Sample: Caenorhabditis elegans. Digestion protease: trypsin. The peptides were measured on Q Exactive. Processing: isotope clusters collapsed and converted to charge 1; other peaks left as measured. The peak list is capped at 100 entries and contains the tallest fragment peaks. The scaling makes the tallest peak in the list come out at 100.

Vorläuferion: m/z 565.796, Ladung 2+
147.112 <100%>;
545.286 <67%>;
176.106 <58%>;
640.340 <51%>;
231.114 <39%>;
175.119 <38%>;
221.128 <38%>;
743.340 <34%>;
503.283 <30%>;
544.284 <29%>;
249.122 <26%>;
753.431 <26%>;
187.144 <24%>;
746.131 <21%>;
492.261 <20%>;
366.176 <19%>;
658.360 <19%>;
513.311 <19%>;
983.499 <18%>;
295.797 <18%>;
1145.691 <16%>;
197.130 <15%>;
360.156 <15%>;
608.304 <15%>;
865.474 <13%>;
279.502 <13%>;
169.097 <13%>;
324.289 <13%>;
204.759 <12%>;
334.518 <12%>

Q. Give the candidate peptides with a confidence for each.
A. FTELHDIQK - very high

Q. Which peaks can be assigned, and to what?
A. 147.112 is y_1; 640.340 is y_5; 231.114 is b_2-H2O; 221.128 is a_2; 743.340 is b_6; 503.283 is y_4; 249.122 is b_2; 753.431 is y_6; 492.261 is y_8^2; 366.176 is int. LHD; 983.499 is y_8; 360.156 is b_3-H2O

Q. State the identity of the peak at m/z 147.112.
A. m/z: 147.112 | Ion: y_1 | Description: the last residue (K), charge 1+

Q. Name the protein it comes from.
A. Clustered mitochondria protein homolog (clu-1, P34466), residues 884 to 892.

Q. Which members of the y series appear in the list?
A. y1, y4, y5, y6 and y8.